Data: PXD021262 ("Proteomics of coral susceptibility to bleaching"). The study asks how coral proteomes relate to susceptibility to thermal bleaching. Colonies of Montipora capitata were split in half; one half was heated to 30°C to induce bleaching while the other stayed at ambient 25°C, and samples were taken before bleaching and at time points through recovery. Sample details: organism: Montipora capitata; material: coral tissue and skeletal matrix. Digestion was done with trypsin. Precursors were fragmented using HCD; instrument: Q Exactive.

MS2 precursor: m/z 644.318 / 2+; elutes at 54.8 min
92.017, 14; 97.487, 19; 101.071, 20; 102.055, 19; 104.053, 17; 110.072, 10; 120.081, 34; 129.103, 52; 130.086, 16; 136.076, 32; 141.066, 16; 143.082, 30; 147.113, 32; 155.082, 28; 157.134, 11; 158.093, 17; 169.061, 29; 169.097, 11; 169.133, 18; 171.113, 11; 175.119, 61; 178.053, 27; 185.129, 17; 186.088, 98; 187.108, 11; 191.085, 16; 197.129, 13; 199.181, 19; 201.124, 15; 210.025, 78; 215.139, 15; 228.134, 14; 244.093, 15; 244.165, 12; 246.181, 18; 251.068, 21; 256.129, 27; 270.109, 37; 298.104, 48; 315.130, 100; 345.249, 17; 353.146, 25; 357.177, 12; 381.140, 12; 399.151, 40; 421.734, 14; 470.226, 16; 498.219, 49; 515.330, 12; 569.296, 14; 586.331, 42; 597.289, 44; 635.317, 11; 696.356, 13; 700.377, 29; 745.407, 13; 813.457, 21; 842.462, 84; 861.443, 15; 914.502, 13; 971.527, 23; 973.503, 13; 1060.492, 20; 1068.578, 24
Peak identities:
imm(E) 102.055
imm(M) 104.053
y1-H2O 129.103
y1-NH3 130.086
y1 147.113
a2 158.093
b2-NH3 169.061
b2 186.088
y2 246.181
internal-PGD 270.109
b3-NH3 298.104
b3 315.130
y3 345.249
internal-PGDE 399.151
y8++ 421.734
internal-PGDEV 498.219
internal-PGDEVV 597.289
parent-H2O++ 635.317
y7 745.407
y8 842.462
y9 973.503
Ranking:
1. ANEMPGDEVVVK (almost certain, 99%)
Formula: C54H90N14O20S
Intensity explained: 46%
Order not shown by the fragments: A1-N2, G6-V9